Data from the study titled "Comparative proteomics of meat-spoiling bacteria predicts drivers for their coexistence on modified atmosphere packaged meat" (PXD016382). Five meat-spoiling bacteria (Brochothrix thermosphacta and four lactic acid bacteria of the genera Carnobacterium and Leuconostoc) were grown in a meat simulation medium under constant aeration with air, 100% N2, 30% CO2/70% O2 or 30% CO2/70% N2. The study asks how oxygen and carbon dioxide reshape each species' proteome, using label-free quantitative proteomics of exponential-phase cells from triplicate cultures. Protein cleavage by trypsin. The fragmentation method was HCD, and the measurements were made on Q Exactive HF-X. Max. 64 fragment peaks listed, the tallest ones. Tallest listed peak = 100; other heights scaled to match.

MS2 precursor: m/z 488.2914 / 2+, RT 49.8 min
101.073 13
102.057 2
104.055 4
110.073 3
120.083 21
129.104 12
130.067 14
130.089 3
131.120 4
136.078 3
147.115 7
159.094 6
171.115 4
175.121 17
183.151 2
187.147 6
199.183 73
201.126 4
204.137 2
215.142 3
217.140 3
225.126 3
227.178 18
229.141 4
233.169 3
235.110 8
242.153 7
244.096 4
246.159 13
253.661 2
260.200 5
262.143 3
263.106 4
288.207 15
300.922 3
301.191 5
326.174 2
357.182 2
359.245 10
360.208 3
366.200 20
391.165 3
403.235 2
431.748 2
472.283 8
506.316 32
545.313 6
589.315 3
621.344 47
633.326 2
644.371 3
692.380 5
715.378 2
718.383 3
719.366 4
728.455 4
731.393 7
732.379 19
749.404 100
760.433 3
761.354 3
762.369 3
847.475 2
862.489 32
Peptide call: ILQDFLAR - 99%
Modifications: none
Elemental formula: C45H74N12O12
Neutral mass: 974.568 Da
Fragment ions:
101.073 13 Q immonium
102.057 2 unassigned
104.055 4 unassigned
110.073 3 unassigned
120.083 21 F immonium
129.104 12 unassigned
130.067 14 unassigned
130.089 3 unassigned
131.120 4 unassigned
136.078 3 unassigned
147.115 7 unassigned
159.094 6 unassigned
171.115 4 unassigned
175.121 17 y1
183.151 2 unassigned
187.147 6 unassigned
199.183 73 a2
201.126 4 unassigned
204.137 2 unassigned
215.142 3 unassigned
217.140 3 unassigned
225.126 3 unassigned
227.178 18 b2
229.141 4 unassigned
233.169 3 unassigned
235.110 8 internal DF-CO
242.153 7 internal LQ
244.096 4 internal QD
246.159 13 y2
253.661 2 y4^2
260.200 5 unassigned
262.143 3 unassigned
263.106 4 internal DF
288.207 15 unassigned
300.922 3 unassigned
301.191 5 unassigned
326.174 2 unassigned
357.182 2 internal LQD
359.245 10 y3
360.208 3 unassigned
366.200 20 y6-H2O^2
391.165 3 internal QDF
403.235 2 unassigned
431.748 2 y7^2
472.283 8 unassigned
506.316 32 y4
545.313 6 unassigned
589.315 3 unassigned
621.344 47 y5
633.326 2 unassigned
644.371 3 unassigned
692.380 5 unassigned
715.378 2 unassigned
718.383 3 unassigned
719.366 4 unassigned
728.455 4 unassigned
731.393 7 y6-H2O
732.379 19 y6-NH3
749.404 100 y6
760.433 3 unassigned
761.354 3 unassigned
762.369 3 unassigned
847.475 2 unassigned
862.489 32 y7